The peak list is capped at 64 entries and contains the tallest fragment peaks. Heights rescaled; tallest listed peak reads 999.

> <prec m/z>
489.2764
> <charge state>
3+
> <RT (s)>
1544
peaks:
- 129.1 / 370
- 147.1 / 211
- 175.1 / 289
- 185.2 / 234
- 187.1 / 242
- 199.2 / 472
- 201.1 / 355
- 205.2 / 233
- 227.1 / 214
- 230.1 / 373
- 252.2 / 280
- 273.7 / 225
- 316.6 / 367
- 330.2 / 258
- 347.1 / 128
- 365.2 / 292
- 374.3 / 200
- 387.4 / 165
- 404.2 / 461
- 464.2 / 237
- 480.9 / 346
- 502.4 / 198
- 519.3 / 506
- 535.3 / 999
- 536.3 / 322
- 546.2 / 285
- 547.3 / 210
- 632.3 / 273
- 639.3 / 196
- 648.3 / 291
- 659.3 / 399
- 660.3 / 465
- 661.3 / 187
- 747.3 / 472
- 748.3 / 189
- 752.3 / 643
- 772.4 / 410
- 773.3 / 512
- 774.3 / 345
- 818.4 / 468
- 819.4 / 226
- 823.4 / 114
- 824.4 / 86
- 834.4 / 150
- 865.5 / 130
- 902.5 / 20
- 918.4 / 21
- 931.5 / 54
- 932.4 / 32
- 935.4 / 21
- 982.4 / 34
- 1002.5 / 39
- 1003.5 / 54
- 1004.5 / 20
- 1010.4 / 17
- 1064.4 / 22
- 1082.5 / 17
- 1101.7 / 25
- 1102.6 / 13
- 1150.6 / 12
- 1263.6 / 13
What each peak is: y1 (147.1), y3 (404.2), y4 (519.3), y5 (632.3), y5²⁺ (316.6), y6 (747.3), y6²⁺ (374.3), y7 (818.4), y7³⁺ (273.7), y8 (931.5), y9 (1002.5), y10 (1101.7), b2 (252.2), b3 (365.2), b4 (464.2), b5 (535.3), b6 (648.3), b8 (834.4), b12²⁺ (660.3), y1-H2O (129.1), b3-H2O (347.1), b5 iso1 (536.3), y6 iso1 (748.3), y7 iso1 (819.4), y8 iso1 (932.4), y10 iso1 (1102.6)
Call: HNIVAIADIDTRK
Probability correct: 0.99
Mods: none
Elemental formula: C63H108N20O20
Theoretical neutral mass: 1464.8049 Da
Error: +1.7 ppm
Cleavages seen: 10 of 12
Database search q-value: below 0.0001
Residues the ladder does not order: H1-N2, T11-R12

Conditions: The proteins had been digested by trypsin. Instrument: Orbitrap Fusion; fragmentation: HCD. Fragments were measured at unit resolution, so match them within 0.5 m/z.